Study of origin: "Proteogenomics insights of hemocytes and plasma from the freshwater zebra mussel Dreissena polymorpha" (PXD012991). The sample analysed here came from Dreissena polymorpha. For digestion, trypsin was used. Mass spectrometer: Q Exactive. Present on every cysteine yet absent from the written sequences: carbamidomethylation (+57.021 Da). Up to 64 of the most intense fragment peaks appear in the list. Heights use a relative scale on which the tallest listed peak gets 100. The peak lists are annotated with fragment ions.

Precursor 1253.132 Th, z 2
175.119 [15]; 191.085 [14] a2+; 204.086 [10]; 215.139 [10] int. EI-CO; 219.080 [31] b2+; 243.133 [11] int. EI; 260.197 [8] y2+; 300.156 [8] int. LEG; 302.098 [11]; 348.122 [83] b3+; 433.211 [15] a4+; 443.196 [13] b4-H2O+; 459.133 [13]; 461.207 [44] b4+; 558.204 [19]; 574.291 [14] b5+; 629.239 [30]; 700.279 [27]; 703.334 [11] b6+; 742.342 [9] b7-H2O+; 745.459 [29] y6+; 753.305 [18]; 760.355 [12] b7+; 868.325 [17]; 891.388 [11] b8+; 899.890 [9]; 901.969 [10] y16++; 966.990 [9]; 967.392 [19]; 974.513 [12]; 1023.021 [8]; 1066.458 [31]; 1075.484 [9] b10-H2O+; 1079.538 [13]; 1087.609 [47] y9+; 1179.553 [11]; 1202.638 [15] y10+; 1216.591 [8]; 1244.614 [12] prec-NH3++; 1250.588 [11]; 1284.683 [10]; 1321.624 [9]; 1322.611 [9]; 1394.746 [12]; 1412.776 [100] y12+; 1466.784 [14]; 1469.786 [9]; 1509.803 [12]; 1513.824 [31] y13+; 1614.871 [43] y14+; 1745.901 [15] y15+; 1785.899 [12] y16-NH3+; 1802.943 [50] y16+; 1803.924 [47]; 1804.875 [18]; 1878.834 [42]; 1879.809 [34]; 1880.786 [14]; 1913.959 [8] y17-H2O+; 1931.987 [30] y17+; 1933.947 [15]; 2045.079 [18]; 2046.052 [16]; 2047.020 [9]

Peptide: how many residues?
It contains 22 residues.

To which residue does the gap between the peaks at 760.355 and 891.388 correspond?
Observed 131.033, residue mass 131.040, matched to methionine (M).

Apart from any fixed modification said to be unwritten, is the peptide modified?
No reportable modification.

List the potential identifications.
#1 SMEILEGMTTPLDLNDRESLLK, probability 0.99

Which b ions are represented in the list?
b2, b3, b4, b5, b6, b7 and b8.